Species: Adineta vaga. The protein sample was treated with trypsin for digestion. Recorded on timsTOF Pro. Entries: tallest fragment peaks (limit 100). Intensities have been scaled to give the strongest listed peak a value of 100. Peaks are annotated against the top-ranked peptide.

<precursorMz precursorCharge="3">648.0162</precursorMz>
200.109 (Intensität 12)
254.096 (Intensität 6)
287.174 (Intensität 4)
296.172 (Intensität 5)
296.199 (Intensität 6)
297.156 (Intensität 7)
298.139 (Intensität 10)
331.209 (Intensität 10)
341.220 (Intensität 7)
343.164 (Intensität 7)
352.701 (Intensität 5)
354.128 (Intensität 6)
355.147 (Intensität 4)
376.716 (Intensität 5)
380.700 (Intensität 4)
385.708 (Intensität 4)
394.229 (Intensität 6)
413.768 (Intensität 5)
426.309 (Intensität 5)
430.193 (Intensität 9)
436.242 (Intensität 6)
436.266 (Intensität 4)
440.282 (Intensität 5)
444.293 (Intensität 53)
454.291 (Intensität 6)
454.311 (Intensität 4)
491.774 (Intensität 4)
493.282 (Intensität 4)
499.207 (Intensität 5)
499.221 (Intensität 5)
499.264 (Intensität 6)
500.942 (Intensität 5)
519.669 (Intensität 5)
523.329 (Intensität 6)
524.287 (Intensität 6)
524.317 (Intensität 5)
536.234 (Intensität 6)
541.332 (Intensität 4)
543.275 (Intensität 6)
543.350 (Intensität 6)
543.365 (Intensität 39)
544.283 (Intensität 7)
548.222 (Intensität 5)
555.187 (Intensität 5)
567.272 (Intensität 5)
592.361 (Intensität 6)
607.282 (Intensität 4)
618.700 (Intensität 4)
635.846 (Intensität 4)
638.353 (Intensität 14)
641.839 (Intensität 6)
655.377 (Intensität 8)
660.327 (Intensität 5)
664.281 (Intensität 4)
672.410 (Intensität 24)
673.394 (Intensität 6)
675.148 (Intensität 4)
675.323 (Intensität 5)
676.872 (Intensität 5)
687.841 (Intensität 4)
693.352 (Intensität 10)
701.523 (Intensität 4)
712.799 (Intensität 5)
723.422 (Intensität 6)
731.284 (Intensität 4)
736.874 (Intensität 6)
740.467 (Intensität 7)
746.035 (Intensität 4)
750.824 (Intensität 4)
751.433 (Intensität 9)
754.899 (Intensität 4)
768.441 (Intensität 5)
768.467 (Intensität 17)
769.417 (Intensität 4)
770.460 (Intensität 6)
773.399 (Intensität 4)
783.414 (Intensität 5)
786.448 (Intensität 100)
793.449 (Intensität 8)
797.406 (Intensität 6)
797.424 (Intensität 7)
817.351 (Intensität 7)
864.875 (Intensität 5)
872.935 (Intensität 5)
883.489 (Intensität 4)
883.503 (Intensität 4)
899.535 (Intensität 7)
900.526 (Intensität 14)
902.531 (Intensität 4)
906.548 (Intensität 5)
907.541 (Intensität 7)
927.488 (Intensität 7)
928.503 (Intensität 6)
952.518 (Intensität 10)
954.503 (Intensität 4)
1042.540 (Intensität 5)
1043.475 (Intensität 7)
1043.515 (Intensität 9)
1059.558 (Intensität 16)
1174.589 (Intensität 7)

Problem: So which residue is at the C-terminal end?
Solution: Arginine (R)

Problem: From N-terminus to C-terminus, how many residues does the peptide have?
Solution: 17 residues.

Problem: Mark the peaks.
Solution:
  331.21 y3 +GVR
  444.29 y4 +I
  543.37 y5 +V
  672.41 y6 +E
  786.45 y7 +N
  899.54 y8 +I
  1059.56 y9 +C(+57.02)
  1174.59 y10 +D
  341.22 b3 +LNI
  454.31 b4 +I
  541.33 b5 +S
  655.38 b6 +N
  768.47 b7 +L
  883.49 b8 +D
  1043.52 b9 +C(+57.02)
  768.44 y7-H2O
  769.42 y7-NH3
  1042.54 y9-NH3
  523.33 b5-H2O
  524.32 b5-NH3
  638.35 b6-NH3
  751.43 b7-NH3
  426.31 a4
  740.47 a7
  343.16 internal-NLD
  430.19 internal-SNLD

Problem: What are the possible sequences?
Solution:
- LNIISNLDC(+57.02)INEVIGVR, 99%

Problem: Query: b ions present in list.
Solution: b3, b4, b5, b6, b7, b8 and b9.

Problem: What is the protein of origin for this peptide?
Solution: Protein HGH1 homolog (EDS130_LOCUS12961, A0A814E6G1, Adineta ricciae), residues 384 to 400 (other genes whose proteins hold it: 10).

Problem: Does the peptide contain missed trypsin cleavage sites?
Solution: There are none.

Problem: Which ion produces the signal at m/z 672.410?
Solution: mz=672.410; ion=y6; description=the last 6 residues (EVIGVR), charge 1+